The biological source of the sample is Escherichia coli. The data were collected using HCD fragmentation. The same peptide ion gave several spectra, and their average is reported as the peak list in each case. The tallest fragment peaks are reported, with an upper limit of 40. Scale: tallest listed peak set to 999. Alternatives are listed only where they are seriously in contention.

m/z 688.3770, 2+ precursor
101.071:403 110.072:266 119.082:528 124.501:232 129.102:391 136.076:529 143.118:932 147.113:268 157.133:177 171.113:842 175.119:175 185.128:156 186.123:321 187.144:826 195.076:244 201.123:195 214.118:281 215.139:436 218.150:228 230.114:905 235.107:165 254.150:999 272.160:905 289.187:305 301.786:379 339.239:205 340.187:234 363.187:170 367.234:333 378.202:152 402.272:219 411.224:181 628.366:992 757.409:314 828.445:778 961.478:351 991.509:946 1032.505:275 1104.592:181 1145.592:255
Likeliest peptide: AVTLYAEPELAAK - 99%
Modified residues: none
Intensity explained: 70%
Bond coverage: 10 of 12
Peak assignments:
101.071 403 unassigned
110.072 266 unassigned
119.082 528 unassigned
124.501 232 unassigned
129.102 391 y1-H2O
136.076 529 imm Y
143.118 932 a2
147.113 268 y1
157.133 177 int LA-CO
171.113 842 b2
175.119 175 unassigned
185.128 156 int LA
186.123 321 unassigned
187.144 826 int TL-CO
195.076 244 unassigned
201.123 195 y2-NH3
214.118 281 unassigned
215.139 436 int TL
218.150 228 y2
230.114 905 unassigned
235.107 165 int YA
254.150 999 b3-H2O
272.160 905 b3
289.187 305 y3
301.786 379 unassigned
339.239 205 unassigned
340.187 234 int PEL
363.187 170 unassigned
367.234 333 b4-H2O
378.202 152 int TLY
402.272 219 y4
411.224 181 int PELA
628.366 992 y6
757.409 314 y7
828.445 778 y8
961.478 351 unassigned
991.509 946 y9
1032.505 275 unassigned
1104.592 181 y10
1145.592 255 unassigned